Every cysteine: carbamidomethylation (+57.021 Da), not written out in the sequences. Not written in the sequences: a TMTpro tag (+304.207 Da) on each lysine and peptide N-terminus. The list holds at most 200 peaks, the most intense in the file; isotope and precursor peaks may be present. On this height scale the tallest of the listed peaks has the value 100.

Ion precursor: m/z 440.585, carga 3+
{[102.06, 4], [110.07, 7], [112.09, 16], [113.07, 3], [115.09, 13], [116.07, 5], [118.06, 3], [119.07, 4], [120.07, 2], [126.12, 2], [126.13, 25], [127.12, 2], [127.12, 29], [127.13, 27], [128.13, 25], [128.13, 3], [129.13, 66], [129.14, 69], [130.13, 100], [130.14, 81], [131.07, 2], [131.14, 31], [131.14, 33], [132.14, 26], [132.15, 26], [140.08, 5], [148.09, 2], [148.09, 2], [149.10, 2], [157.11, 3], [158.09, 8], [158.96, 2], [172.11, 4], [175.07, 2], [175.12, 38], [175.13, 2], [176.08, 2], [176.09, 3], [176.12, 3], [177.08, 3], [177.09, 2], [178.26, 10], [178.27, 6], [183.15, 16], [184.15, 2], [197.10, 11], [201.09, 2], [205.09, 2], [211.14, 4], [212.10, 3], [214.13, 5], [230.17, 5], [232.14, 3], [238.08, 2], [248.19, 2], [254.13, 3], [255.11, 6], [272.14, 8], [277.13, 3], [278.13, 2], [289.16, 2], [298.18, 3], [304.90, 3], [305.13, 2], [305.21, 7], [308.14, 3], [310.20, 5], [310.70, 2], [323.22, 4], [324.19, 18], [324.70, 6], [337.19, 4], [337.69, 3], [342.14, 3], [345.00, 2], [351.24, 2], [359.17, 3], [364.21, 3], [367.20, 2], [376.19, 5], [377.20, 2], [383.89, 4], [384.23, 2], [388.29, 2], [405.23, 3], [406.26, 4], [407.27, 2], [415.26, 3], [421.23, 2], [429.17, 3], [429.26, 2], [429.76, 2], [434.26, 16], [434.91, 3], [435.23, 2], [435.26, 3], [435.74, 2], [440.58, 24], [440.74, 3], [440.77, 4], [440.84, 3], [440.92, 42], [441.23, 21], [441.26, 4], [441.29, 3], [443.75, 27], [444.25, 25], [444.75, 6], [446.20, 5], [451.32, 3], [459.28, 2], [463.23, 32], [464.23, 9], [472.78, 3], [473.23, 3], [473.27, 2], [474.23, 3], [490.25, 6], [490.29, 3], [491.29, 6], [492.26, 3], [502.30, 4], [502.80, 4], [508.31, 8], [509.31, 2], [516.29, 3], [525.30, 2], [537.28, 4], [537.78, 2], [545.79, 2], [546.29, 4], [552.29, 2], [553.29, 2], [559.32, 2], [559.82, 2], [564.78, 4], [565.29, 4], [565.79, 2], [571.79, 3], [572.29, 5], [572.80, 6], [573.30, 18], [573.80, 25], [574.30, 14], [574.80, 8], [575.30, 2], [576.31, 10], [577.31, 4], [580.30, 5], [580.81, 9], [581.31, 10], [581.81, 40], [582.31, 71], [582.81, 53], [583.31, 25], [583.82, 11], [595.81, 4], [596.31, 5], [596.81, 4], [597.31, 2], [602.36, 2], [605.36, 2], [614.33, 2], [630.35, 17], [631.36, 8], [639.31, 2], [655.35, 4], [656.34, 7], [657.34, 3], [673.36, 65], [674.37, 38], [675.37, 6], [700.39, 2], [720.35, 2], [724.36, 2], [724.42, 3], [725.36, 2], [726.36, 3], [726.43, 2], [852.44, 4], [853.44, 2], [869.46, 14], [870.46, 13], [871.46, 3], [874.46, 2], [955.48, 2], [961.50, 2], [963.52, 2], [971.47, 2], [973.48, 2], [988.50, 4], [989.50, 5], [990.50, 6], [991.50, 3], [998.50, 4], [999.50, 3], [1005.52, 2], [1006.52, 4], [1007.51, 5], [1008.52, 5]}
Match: EGRPISSNR
Probability correct: 0.99
Lower-ranked matches: -
Elemental formula: C48[13C]7H95N17[15N]2O18; Share of listed intensity explained: 58%; Protein match: Papilin (Papln, Q9EPX2); Observed mass: 1318.733 Da; Stretches of unproven order: G2-R3
Peak labels: imm. E = 102.06; imm. R-NH3 = 112.09; reporter ion = 126.12; reporter ion = 126.13; reporter ion = 127.12; reporter ion = 127.12; reporter ion = 127.13; reporter ion = 128.13; reporter ion = 128.13; reporter ion = 129.13; reporter ion = 129.14; reporter ion = 130.13; reporter ion = 130.14; reporter ion = 131.14; reporter ion = 131.14; reporter ion = 132.14; reporter ion = 132.15; y_1-H2O = 157.11; y_1-NH3 = 158.09; y_1 = 175.12; y_2-NH3 = 272.14; y_2 = 289.16; int. PIS = 298.18; tag ion = 305.21; b_3²⁺ = 324.19; b_3²⁺ iso1 = 324.70; y_6²⁺ = 337.19; y_6²⁺ iso1 = 337.69; y_3-NH3 = 359.17; b_4-NH3²⁺ = 364.21; y_3 = 376.19; y_3 iso1 = 377.20; a_1 = 406.26; a_1 iso1 = 407.27; b_5²⁺ = 429.26; b_5²⁺ iso1 = 429.76; b_1 = 434.26; prec-NH3³⁺ = 434.91; y_8-NH3²⁺ = 435.23; b_1 iso1 = 435.26; y_8-NH3²⁺ iso1 = 435.74; prec³⁺ = 440.58; y_8²⁺ = 443.75; y_8²⁺ iso1 = 444.25; y_8²⁺ iso2 = 444.75; y_4-NH3 = 446.20; y_4 = 463.23; y_4 iso1 = 464.23; b_6²⁺ = 472.78; b_2-H2O = 473.27; b_7²⁺ = 516.29; y_5 = 576.31; y_5 iso1 = 577.31; b_3-NH3 = 630.35; b_3-NH3 iso1 = 631.36; y_6-H2O = 655.35; y_6-NH3 = 656.34; y_6-NH3 iso1 = 657.34; y_6 = 673.36; y_6 iso1 = 674.37; y_6 iso2 = 675.37; b_4-H2O = 726.43; y_8-NH3 = 869.46; y_8-NH3 iso1 = 870.46; y_8-NH3 iso2 = 871.46

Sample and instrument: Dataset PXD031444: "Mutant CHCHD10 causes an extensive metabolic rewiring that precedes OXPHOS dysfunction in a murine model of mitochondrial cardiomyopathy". Species: Mus musculus. Sample details: material: heart. Proteolysis: trypsin. Mass spectrometer Orbitrap Fusion Lumos, fragmentation HCD.